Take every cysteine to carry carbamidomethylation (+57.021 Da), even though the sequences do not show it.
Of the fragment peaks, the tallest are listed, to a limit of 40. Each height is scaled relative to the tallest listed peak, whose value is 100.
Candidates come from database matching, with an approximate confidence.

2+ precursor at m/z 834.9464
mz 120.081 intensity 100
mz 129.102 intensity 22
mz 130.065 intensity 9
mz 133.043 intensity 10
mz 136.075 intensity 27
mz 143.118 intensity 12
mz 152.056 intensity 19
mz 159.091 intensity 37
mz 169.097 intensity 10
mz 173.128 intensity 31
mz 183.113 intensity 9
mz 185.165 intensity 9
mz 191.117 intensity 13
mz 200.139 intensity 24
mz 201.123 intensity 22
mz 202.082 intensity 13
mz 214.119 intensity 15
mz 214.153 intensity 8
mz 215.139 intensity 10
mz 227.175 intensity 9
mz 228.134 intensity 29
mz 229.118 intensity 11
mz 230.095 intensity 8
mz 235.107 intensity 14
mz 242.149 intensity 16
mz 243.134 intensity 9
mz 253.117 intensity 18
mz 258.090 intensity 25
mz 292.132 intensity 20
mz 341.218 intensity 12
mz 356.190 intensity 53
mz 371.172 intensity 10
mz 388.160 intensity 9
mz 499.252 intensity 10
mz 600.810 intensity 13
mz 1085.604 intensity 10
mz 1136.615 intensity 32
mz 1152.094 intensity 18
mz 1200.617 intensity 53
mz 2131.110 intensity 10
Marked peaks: {"y10+": 1200.617, "y10++": 600.810, "b2+ +NL": 228.134, "b3+ +Q": 356.190, "y1-H2O+": 129.102, "y10-CH4SO+": 1136.615, "a2+": 200.139}
Candidate: NLQIPPEDLIEM[Oxidation]LK, probability 60%
Neutral mass: 1667.878 Da

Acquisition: The sample comes from Mus musculus. Conditions of this sample: strain: NOD; material: pancreatic islets. Proteolytic enzyme: trypsin. The instrument was timsTOF. Note that fragments of known charge are reported as if singly charged.